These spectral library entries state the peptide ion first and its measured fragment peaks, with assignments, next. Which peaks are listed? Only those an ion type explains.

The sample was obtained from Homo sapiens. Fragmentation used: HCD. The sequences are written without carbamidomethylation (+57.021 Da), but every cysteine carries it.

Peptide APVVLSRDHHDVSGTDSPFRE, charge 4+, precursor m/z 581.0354
110.072[22] immonium H
120.081[12] immonium F
141.102[24] a2
169.097[25] b2
169.133[19] int PV-CO
173.128[32] int LS-CO
197.128[14] int PV
201.123[15] int LS
268.166[10] b3
274.645[53] y4²⁺
318.160[9] y5²⁺
451.230[34] y3
530.270[16] y4-H2O
548.283[100] y4
614.313[25] b11²⁺
635.314[41] y5
663.849[11] b12²⁺
735.876[12] b14²⁺
750.339[22] y6
834.907[8] b16-H2O²⁺
843.913[23] b16²⁺
975.536[12] b9
995.445[10] y9
Posterior probability: 99%

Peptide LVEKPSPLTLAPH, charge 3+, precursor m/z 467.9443
110.072[32] immonium H
156.078[44] y1
185.166[85] a2
213.161[26] b2
235.120[39] y2-H2O
253.131[100] y2
324.168[25] y3
355.199[11] int EKP
374.723[11] y7²⁺
376.221[9] b7²⁺
437.254[10] y4
538.301[35] y5
654.384[18] b6
748.446[11] y7
932.523[18] y9
Posterior probability: 99%